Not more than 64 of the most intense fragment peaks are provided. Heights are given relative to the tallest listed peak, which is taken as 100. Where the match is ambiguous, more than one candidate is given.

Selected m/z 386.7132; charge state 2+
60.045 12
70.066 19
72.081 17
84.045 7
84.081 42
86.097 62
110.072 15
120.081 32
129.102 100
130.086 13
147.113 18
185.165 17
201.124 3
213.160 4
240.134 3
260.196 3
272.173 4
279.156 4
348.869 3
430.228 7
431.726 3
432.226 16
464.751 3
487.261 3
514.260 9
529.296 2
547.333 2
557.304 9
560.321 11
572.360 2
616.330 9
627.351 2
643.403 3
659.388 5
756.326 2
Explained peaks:
| m/z | ion |
|---|---|
| 60.045 | immonium S |
| 72.081 | immonium V |
| 129.102 | a2 |
| 430.228 | b5 |
| 529.296 | y5 |
| 616.330 | y6 |
Peptide matches:
* GVSVSSAR[Label:13C(6)15N(4)], probability 50%
Observed mass: 771.412 Da

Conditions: Species sampled: Mus musculus. Experimental condition: material: nuclear extract; extract: GFP-trap immunoprecipitate. Cleaved with trypsin. MS2 spectra: HCD, acquired on Q Exactive HF-X.